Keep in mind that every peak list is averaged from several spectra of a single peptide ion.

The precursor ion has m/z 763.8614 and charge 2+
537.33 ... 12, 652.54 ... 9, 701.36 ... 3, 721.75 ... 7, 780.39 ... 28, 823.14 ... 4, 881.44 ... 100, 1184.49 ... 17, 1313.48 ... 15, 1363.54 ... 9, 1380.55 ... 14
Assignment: NVEM(ox)GVTENNYIK
Probability correct: 0.99
Mods: oxidation on M4; Chemical formula: C64H103N17O24S; Matched intensity: 90%; Bond coverage: 6 of 12; Order not shown by the fragments: N1-V2, M4-V6, E8-N9, N10-I12
Fragment matches: 537.33 (y4); 780.39 (y6); 881.44 (y7); 1184.49 (y10); 1313.48 (y11); 1380.55 (b12); 1363.54 (b12-NH3)

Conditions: The sample material stems from Plasmodium falciparum. The fragments were produced by CID. Fragment tolerance: 0.5 m/z.